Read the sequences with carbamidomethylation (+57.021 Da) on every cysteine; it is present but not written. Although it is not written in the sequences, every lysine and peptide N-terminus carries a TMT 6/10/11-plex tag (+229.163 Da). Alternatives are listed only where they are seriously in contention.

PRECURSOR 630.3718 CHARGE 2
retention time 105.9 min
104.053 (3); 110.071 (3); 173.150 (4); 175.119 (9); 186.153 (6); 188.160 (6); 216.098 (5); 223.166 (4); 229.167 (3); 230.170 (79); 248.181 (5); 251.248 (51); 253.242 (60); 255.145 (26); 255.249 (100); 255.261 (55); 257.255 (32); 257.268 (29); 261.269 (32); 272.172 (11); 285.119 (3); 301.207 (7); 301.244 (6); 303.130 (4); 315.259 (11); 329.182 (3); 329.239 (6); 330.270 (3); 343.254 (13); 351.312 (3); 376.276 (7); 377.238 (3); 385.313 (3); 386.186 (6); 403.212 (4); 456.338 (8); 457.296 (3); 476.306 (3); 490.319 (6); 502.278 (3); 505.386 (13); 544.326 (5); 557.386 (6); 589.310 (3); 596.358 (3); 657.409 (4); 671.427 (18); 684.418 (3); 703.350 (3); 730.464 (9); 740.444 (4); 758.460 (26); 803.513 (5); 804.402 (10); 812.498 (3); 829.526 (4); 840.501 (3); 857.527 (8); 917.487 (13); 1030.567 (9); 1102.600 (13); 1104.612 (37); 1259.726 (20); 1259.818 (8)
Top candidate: LLTNSVMPR, 99%
Theoretical neutral mass: 1258.7270 Da; Precursor error: +1.6 ppm; Matched intensity: 36%; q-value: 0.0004; Observed mass: 1258.729 Da
Assigned peaks: 175.119: y1, 272.172: y2, 403.212: y3, 502.278: y4, 589.310: y5, 703.350: y6, 804.402: y7, 917.487: y8, 343.254: b1, 456.338: b2, 557.386: b3, 671.427: b4, 758.460: b5, 857.527: b6, 255.145: y2-NH3, 386.186: y3-NH3, 740.444: b5-H2O, 840.501: b6-NH3, 315.259: a1, 730.464: a5, 1259.726: prec, 285.119: internal TNS-H2O, 303.130: internal TNS, 329.182: internal LTN, 104.053: imm. M, 230.170: intact tag

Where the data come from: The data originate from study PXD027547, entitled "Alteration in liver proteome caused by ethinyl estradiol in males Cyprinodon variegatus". Organism: Cyprinodon variegatus. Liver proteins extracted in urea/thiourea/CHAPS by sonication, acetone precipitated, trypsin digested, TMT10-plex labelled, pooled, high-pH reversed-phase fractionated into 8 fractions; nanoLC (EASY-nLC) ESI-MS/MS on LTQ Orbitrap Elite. The sample: run type: fraction series; material: liver; sex: male; TMT mix: 5 ethinyl estradiol 100 ng/L pools and 5 solvent control (DMSO) pools; time: 7 days exposure. Proteins were proteolysed with trypsin. Instrument = LTQ Orbitrap Elite.